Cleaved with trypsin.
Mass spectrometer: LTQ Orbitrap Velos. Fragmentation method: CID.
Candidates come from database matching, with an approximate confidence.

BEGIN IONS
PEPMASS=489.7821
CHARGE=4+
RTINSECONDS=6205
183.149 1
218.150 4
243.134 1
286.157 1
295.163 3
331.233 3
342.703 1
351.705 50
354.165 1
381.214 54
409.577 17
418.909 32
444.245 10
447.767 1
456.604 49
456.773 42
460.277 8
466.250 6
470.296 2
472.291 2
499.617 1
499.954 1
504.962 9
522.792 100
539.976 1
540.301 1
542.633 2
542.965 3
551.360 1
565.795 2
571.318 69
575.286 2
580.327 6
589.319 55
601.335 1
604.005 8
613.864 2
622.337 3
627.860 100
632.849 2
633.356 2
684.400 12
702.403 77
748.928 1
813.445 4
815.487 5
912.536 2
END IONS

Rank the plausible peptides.
KISN[Deamidated]MKDLLPILEQ[Deamidated]IAK [0.95]

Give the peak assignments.
218.150 y2; 331.233 y3; 460.277 y4; 589.319 y5; 295.163 y5++; 702.403 y6; 351.705 y6++; 815.487 y7; 912.536 y8; 456.773 y8++; 504.962 y13+++; 444.245 b4; 575.286 b5; 466.250 b8++; 522.792 b9++; 571.318 b10++; 381.214 b10+++; 627.860 b11++; 418.909 b11+++; 684.400 b12++; 456.604 b12+++; 748.928 b13++; 499.617 b13+++; 813.445 b14++; 542.633 b14+++; 580.327 b15+++; 604.005 b16+++; 286.157 y5-H2O++; 342.703 y6-H2O++; 447.767 y8-H2O++; 243.134 internal-LE; 470.296 internal-KDLL; 499.954 b13+++ isotope; 542.965 b14+++ isotope